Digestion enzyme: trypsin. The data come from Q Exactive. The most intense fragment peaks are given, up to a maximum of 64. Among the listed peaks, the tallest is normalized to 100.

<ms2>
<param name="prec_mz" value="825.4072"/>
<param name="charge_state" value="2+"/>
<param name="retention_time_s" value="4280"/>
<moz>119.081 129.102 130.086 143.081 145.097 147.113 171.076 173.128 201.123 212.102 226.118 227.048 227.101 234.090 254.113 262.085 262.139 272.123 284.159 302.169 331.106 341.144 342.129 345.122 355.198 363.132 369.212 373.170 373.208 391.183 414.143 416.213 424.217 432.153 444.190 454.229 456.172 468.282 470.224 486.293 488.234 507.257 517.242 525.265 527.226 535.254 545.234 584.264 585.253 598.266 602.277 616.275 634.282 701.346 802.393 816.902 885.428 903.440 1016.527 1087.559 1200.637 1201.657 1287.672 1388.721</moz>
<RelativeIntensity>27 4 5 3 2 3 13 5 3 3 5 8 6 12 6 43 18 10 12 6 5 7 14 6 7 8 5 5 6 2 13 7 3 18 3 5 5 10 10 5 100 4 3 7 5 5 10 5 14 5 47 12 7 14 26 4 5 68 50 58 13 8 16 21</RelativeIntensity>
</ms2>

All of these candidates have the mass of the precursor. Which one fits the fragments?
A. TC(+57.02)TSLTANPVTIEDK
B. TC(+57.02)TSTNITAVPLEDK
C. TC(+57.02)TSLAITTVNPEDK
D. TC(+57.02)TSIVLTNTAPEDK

Which one? C, TC(+57.02)TSLAITTVNPEDK.

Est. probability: 99%
Marked peaks:
ion	m/z
y1	147.11
y2	262.14
y3	391.18
y4	488.23
y5	602.28
y6	701.35
y7	802.39
y8	903.44
y9	1016.53
y10	1087.56
y11	1200.64
y12	1287.67
y13	1388.72
b2	262.09
b3	363.13
b6	634.28
y1-H2O	129.10
y1-NH3	130.09
y3-H2O	373.17
y4-H2O	470.22
y5-H2O	584.26
y5-NH3	585.25
y8-H2O	885.43
b3-H2O	345.12
b4-H2O	432.15
b5-H2O	545.23
b6-H2O	616.28
a2	234.09
int. SL-CO	173.13
int. SL	201.12
int. NP	212.10
int. PE	227.10
int. TSL-H2O	284.16
int. TSL	302.17
int. NPE	341.14
int. PED	342.13
int. TSLA	373.21
int. TTVN	416.21
int. NPED	456.17